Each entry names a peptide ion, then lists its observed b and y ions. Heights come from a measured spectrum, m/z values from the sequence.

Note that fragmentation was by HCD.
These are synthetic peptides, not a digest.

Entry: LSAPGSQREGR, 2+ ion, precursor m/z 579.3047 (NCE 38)
m/z 175.119, Int. 16 "y1"; m/z 201.123, Int. 26 "b2"; m/z 232.140, Int. 46 "y2"; m/z 323.175, Int. 2 "y5++"; m/z 361.183, Int. 10 "y3"; m/z 366.691, Int. 4 "y6++"; m/z 395.202, Int. 3 "y7++"; m/z 443.728, Int. 100 "y8++"
m/z 479.247, Int. 43 "y9++"; m/z 522.763, Int. 42 "y10++"; m/z 645.343, Int. 2 "y5"; m/z 789.396, Int. 7 "y7"; m/z 797.426, Int. 5 "b8"; m/z 886.449, Int. 27 "y8"; m/z 926.469, Int. 14 "b9"; m/z 957.486, Int. 4 "y9"
m/z 983.490, Int. 7 "b10"; m/z 1044.518, Int. 5 "y10"

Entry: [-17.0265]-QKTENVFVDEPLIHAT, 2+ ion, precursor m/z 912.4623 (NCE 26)
m/z 240.134, Int. 14 "b2"; m/z 328.162, Int. 95 "y3"; m/z 341.182, Int. 9 "b3"; m/z 441.246, Int. 18 "y4"; m/z 470.225, Int. 22 "b4"; m/z 554.330, Int. 2 "y5"; m/z 584.267, Int. 18 "b5"; m/z 635.801, Int. 3 "b11++"
m/z 651.382, Int. 54 "y6"; m/z 683.336, Int. 58 "b6"; m/z 692.343, Int. 2 "b12++"; m/z 780.425, Int. 29 "y7"; m/z 817.415, Int. 88 "b14++"; m/z 830.404, Int. 25 "b7"; m/z 852.933, Int. 72 "b15++"; m/z 895.452, Int. 58 "y8"
m/z 929.473, Int. 30 "b8"; m/z 994.520, Int. 49 "y9"; m/z 1044.500, Int. 29 "b9"; m/z 1141.589, Int. 100 "y10"; m/z 1173.542, Int. 21 "b10"; m/z 1240.657, Int. 16 "y11"; m/z 1354.700, Int. 14 "y12"; m/z 1383.679, Int. 13 "b12"
m/z 1483.743, Int. 5 "y13"; m/z 1496.763, Int. 30 "b13"; m/z 1584.790, Int. 5 "y14"

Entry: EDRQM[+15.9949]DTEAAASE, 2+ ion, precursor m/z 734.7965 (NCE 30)
m/z 148.060, Int. 31 "y1"; m/z 235.092, Int. 100 "y2"; m/z 306.130, Int. 17 "y3"; m/z 446.677, Int. 5 "b7++"; m/z 511.198, Int. 28 "b8++"; m/z 546.717, Int. 61 "b9++"; m/z 582.235, Int. 54 "b10++"; m/z 617.754, Int. 14 "b11++"
m/z 791.299, Int. 11 "b6"; m/z 892.346, Int. 12 "b7"; m/z 1021.389, Int. 23 "b8"; m/z 1092.426, Int. 33 "b9"; m/z 1163.463, Int. 45 "b10"; m/z 1234.500, Int. 49 "b11"

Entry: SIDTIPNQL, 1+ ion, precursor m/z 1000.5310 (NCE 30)
m/z 201.123, Int. 11 "b2"; m/z 260.160, Int. 23 "y2"; m/z 316.150, Int. 6 "b3"; m/z 374.203, Int. 11 "y3"; m/z 417.198, Int. 25 "b4"; m/z 471.256, Int. 100 "y4"; m/z 584.340, Int. 4 "y5"; m/z 741.378, Int. 6 "b7"
m/z 869.436, Int. 10 "b8"